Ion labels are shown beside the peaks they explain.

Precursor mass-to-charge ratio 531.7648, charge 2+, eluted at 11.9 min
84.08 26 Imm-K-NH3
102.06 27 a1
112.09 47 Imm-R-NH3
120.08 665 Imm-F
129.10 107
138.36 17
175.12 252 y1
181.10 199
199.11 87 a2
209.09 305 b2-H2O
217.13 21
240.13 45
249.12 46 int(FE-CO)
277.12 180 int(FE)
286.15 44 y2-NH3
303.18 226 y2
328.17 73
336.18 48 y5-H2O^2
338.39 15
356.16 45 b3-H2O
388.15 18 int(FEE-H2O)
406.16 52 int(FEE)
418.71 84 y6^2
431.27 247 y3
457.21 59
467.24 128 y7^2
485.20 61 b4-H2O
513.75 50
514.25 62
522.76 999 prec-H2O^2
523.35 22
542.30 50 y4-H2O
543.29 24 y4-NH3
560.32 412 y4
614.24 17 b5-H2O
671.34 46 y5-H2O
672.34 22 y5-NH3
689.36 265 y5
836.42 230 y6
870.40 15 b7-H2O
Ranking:
#1 EPFEEKQR (almost certain, 99%)
Precursor error: +0.8 ppm | Matched intensity: 87% | Source protein: Complement C1s subcomponent (C1S, P09871) | Species: Homo sapiens | Neutral mass: 1061.515 Da | Residues the ladder does not order: none

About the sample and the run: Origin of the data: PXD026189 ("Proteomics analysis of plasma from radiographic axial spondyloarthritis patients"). Species of origin: Homo sapiens. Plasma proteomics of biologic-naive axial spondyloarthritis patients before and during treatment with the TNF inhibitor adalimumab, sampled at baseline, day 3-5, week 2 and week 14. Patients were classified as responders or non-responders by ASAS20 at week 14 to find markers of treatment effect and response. Experimental condition: material: depleted plasma; treatment: adalimumab; clinical group: axial spondyloarthritis, non-responder. Proteolytic enzyme: trypsin. Instrument = Q Exactive HF.